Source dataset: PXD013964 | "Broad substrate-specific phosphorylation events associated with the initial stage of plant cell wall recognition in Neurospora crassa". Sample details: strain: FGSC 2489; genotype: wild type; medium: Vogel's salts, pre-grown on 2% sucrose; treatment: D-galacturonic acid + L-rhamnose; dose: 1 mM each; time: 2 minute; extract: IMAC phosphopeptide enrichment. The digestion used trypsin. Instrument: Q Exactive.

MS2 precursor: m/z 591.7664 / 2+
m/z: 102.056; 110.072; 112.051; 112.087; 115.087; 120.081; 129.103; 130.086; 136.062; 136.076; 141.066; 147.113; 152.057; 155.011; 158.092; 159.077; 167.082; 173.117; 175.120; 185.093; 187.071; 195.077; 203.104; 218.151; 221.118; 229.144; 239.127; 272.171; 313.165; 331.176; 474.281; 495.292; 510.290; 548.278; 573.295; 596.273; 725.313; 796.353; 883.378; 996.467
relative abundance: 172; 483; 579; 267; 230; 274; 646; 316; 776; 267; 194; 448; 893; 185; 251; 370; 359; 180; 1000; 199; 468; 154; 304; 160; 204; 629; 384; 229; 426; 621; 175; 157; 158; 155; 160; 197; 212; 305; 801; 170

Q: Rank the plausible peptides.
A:
1. GEISAEEYER: 99%

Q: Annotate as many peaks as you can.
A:
* 102.056 = imm. E
* 112.087 = imm. R-NH3
* 136.076 = imm. Y
* 158.092 = y1-NH3+
* 159.077 = a2+
* 175.120 = y1+
* 187.071 = b2+
* 596.273 = y4+
* 725.313 = y5+
* 796.353 = y6+
* 883.378 = y7+
* 996.467 = y8+